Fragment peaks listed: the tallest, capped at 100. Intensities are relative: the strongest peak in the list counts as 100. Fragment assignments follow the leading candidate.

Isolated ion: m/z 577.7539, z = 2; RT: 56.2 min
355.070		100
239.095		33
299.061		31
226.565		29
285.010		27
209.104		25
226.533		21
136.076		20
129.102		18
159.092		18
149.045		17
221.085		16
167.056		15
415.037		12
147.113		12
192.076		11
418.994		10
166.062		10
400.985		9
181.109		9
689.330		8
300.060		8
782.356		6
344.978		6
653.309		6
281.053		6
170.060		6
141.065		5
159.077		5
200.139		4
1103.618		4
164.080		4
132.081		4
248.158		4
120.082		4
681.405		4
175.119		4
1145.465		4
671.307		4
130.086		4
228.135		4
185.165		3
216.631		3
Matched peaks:
  120.082 imm(F)
  129.102 y1-H2O
  130.086 y1-NH3
  147.113 y1
  159.077 a2
  159.092 imm(W)
  248.158 y2
  653.309 y5
  782.356 y6
Best candidate: ADWEEEFTK
Confidence: high
Modifications: none
Molecular formula: C52H71N11O19
Precursor error: +0.4 ppm
Cleavages seen: 4 of 8
From protein: COX15-CtaA-domain-containing protein (FOMPIDRAFT_1025588, S8DRI2)
Neutral mass: 1153.493 Da

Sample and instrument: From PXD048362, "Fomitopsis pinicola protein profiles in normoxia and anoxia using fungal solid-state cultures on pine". The sample was obtained from Fomitopsis pinicola. Digest: trypsin. Spectra from Orbitrap Exploris 480.